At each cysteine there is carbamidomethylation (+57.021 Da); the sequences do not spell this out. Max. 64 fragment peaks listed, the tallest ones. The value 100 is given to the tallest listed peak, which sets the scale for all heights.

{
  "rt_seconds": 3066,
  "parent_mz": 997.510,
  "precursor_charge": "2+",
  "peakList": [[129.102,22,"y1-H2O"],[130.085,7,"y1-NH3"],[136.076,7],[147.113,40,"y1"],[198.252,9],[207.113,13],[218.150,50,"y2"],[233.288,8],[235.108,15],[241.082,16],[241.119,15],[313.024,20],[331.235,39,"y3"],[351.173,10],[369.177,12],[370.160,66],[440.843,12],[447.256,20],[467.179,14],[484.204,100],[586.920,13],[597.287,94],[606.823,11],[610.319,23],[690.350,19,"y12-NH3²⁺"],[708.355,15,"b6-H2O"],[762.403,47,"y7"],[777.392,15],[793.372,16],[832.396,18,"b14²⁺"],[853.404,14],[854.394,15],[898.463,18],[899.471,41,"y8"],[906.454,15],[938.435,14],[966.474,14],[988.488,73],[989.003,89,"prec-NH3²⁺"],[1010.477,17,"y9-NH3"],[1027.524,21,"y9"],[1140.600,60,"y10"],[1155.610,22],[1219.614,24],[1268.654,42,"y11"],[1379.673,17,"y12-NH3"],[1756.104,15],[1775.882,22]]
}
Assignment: LQENLQQLQHSTNQ[+0.9840]LAK [65%] / LQENLQQLQHSTN[+0.9840]QLAK [25%]
From protein: Syntaxin-12 (STX12, Q86Y82) | Protein positions: 59-75 | Species: Homo sapiens | Neutral mass: 1993.005 Da

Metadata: The sample material stems from Homo sapiens. Proteins were subjected to digestion with trypsin. Which fragmentation method? HCD.